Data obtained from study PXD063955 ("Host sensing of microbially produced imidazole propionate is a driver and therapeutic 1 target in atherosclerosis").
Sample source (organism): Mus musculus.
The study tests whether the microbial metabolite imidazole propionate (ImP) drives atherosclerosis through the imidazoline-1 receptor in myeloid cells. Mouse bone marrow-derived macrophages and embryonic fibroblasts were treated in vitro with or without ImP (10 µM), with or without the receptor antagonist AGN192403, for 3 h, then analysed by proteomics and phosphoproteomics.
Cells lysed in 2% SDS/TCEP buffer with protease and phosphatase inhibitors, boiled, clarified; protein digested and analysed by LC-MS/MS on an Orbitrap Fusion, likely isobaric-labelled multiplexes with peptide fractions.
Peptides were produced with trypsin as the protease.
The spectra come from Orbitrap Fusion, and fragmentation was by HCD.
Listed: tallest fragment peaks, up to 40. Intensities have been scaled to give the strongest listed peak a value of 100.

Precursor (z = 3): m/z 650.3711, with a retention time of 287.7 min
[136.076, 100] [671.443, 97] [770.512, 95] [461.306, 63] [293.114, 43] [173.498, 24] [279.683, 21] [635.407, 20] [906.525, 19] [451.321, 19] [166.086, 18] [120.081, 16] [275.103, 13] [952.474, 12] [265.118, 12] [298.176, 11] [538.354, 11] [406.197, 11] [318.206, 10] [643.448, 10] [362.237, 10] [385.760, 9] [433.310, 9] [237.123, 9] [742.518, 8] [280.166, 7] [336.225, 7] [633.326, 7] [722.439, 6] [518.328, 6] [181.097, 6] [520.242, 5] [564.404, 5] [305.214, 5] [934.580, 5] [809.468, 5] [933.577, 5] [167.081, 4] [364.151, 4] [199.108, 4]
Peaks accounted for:
451.321,y1
538.354,y2
635.407,y3
318.206,y3(2+)
722.439,y4
809.468,y5
906.525,y6
293.114,b2
406.197,b3
520.242,b4
633.326,b5
433.310,y1-H2O
275.103,b2-H2O
265.118,a2
280.166,int PTV-H2O
298.176,int PTV
136.076,Y immonium
305.214,cleaved tag
Match: (ac)-SYINLPTVLPSSPSK(tmtpro) [0.99]
Theoretical neutral mass: 1948.0842 Da; Intensity explained: 42%; Cleavages seen: 10 of 14; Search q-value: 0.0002; Protein match: Thymidine kinase, cytosolic (Tk1, P04184); Position in protein: 2-16; Stretches of unproven order: S1-Y2, P6-L9